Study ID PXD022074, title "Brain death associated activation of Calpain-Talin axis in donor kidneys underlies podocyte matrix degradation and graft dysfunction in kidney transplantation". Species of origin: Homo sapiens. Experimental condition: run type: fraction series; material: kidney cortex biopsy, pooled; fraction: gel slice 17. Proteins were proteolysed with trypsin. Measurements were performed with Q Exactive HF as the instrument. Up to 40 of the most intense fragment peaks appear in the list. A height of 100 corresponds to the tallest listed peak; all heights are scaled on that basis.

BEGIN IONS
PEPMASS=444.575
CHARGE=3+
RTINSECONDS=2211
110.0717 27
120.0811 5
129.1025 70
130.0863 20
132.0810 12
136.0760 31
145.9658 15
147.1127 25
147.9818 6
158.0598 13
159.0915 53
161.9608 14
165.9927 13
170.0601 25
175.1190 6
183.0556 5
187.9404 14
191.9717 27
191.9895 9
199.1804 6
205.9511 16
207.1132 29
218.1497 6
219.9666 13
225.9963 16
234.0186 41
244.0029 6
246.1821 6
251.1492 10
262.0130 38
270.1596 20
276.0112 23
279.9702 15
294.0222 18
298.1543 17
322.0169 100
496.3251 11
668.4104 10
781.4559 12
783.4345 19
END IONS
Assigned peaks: y1 (147.1127), y2 (246.1821), y4 (496.3251), y6 (668.4104), y7 (783.4345), y1-H2O (129.1025), y1-NH3 (130.0863), b2-NH3 (298.1543), imm H (110.0717), imm Y (136.0760), imm W (159.0915)
Interpretation: WKAYDATHLVK
Reliability: confident, 99%
Mods: none | Elemental formula: C63H94N16O16 | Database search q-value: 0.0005 | Protein's organism: Homo sapiens | Observed mass: 1330.703 Da | Order taken from the database: W1-Y4, A6-T7, H8-L9